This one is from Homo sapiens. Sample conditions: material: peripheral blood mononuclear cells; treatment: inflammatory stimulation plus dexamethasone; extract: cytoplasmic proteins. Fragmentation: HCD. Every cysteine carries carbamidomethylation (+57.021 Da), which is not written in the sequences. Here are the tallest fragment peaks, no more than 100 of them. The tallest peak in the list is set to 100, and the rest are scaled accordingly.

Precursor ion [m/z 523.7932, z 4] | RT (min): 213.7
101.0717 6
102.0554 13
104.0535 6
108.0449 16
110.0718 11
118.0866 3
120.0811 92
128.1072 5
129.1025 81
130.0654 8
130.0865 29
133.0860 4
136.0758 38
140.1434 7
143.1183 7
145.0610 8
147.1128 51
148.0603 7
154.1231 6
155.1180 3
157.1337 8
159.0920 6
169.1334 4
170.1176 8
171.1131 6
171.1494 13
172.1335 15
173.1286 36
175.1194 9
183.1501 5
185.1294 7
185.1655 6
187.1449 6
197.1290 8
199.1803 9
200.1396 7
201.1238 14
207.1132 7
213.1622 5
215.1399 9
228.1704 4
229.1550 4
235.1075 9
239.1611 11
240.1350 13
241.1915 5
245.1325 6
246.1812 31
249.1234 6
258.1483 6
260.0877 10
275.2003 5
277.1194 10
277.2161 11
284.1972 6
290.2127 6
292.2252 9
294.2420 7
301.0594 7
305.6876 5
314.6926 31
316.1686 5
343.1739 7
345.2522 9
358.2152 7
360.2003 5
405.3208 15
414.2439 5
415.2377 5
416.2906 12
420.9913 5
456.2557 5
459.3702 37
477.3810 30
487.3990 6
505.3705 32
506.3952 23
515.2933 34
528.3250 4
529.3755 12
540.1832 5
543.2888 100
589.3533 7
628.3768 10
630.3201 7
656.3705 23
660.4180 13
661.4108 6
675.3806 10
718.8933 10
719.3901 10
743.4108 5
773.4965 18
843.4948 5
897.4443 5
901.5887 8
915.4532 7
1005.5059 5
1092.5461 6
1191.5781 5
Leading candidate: SIRGELSGDFEKLMLAVVK, probability 99%
Mods: none | Calculated mass: 2091.1398 Da | Share of listed intensity explained: 54% | Bonds covered: 14 of 18 | Measured neutral mass: 2091.144 Da | Residues the ladder does not order: S1-I2, R3-G4, G8-D9, F10-E11
Fragment annotation: 102.0554 [imm. E], 104.0535 [imm. M], 120.0811 [imm. F], 129.1025 [y1-H2O], 130.0865 [y1-NH3], 147.1128 [y1], 173.1286 [y3(2+)], 201.1238 [b2], 228.1704 [y2-H2O], 229.1550 [y2-NH3], 246.1812 [y2], 260.0877 [internal-SGD], 284.1972 [internal-LAV], 316.1686 [internal-MLA], 343.1739 [internal-RGE], 345.2522 [y3], 358.2152 [internal-LML], 414.2439 [b4], 415.2377 [internal-MLAV], 416.2906 [y4], 456.2557 [internal-IRGE], 515.2933 [a5], 529.3755 [y5], 543.2888 [b5], 589.3533 [y10(2+)], 628.3768 [a6], 656.3705 [b6], 660.4180 [y6], 675.3806 [y12(2+)], 718.8933 [y13(2+)], 719.3901 [y13(2+)+i], 743.4108 [b7], 773.4965 [y7], 897.4443 [b9-H2O], 901.5887 [y8], 915.4532 [b9], 1191.5781 [b11]